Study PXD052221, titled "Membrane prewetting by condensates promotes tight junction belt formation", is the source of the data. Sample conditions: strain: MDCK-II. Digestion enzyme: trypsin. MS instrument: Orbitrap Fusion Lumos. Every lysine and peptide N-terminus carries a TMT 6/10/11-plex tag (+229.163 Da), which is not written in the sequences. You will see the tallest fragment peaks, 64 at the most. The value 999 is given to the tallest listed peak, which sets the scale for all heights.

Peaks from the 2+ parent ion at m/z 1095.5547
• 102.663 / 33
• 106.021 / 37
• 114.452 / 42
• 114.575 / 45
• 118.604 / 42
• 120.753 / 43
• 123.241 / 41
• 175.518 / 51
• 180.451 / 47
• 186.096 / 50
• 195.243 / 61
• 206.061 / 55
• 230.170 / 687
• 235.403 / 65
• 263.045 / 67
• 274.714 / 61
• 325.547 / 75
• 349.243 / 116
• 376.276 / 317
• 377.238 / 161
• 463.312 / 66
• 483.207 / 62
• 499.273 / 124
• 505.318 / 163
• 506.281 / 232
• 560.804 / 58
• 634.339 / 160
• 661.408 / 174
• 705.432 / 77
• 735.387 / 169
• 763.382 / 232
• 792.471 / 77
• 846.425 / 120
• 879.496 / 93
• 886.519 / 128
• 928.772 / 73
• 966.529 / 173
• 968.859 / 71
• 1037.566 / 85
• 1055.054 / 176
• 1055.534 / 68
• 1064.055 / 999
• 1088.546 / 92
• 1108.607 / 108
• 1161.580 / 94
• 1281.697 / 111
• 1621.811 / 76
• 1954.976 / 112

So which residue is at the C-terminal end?
Residue: lysine (K).

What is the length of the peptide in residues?
16 residues long.

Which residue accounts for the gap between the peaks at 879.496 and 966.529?
The separation is 87.033, consistent with serine (S) at residue mass 87.032.

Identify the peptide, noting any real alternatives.
FEQEM[Oxidation]ATAASSSSLEK, 99%

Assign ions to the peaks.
{"230.170": "cleaved tag", "349.243": "a1", "376.276": "y1", "377.238": "b1", "505.318": "y2", "506.281": "b2", "634.339": "b3", "705.432": "y4", "735.387": "a4", "763.382": "b4", "792.471": "y5", "846.425": "b5-64", "879.496": "y6", "966.529": "y7", "1037.566": "y8", "1108.607": "y9"}

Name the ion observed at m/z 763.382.
The peak at m/z 763.382 comes from b4, that is, the first 4 residues (FEQE), charge 1+.

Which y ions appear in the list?
y1, y2, y4, y5, y6, y7, y8 and y9.

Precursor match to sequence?
Theoretical m/z = 1095.5537, thus error = +1.0 ppm.